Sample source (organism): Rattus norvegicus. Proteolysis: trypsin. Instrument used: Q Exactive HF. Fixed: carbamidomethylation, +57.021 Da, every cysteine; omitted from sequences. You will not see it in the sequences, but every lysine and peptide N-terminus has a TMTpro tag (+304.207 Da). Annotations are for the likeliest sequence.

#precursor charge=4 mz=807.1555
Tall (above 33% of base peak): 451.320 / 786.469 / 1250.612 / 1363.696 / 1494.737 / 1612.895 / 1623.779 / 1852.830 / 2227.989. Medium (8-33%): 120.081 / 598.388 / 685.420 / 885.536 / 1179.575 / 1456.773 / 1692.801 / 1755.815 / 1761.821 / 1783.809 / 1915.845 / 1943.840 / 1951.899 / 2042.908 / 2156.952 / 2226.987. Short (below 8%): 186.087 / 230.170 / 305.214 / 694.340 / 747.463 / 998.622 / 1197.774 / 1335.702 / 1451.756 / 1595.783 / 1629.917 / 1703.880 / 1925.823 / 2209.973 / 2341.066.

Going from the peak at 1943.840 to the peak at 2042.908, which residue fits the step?
A difference of 99.068 is observed; it matches valine (V), residue mass 99.068.

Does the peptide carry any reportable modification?
No modification to report.

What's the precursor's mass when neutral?
The expression (m/z − 1.00728) × 4 evaluates to 3224.593 Da.

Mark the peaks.
1363.696,b9
2227.989,b16
1623.779,b11
1494.737,b10
786.469,y4
1250.612,b8
451.320,y1
1943.840,b13
1783.809,b12
685.420,y3
2156.952,b15
598.388,y2
885.536,y5
1915.845,a13
1179.575,b7
2042.908,b14
1755.815,a12
120.081,imm(F)
998.622,y6
2209.973,b16-18
1335.702,a9
1595.783,a11
186.087,int NA
305.214,cleaved tag
1925.823,b13-18
2341.066,b17

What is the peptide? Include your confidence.
RECNSVEALMECCVNALVTSFK 99%